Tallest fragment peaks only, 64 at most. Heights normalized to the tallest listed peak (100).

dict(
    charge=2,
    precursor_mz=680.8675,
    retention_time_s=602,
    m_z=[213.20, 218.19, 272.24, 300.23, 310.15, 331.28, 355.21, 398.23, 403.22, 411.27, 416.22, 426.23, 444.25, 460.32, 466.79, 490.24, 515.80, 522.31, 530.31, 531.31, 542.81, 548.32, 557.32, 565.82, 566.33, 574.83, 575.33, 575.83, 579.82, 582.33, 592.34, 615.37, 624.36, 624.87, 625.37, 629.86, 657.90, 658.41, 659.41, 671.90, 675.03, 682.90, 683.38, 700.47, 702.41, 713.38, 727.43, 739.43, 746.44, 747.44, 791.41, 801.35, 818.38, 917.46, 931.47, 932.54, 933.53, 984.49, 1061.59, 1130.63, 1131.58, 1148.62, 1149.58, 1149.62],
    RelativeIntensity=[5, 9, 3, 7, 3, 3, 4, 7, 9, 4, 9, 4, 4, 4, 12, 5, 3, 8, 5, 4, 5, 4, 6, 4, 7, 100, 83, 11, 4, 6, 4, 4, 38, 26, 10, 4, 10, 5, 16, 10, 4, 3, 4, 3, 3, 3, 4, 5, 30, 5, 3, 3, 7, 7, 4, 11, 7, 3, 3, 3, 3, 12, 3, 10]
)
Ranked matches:
1) IVSEK(cm)SAQELAK (prob. 75%)
Matched peaks: {"b2": 213.20, "y2": 218.19, "a3": 272.24, "b3": 300.23, "y3": 331.28, "b4-H2O": 411.27, "y4": 460.32, "y8 2+": 466.79, "y9-H2O 2+": 522.31, "y10 2+": 574.83, "b5": 615.37, "y11 2+": 624.36, "y6": 659.41, "prec-H2O 2+": 671.90, "b6": 702.41, "y7": 746.44, "y7 isotope": 747.44, "y8": 932.54, "y8 isotope": 933.53, "y9": 1061.59, "y10-H2O": 1130.63, "y10": 1148.62, "y10 isotope": 1149.58}

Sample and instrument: This one is from Saccharomyces cerevisiae. Recorded for this sample: strain: BY4741; material: isolated vacuoles; genotype: vps35 deletion; time: stationary phase. The peptides come from proteins digested with trypsin. MS2 resolution: low (0.5 m/z tolerance).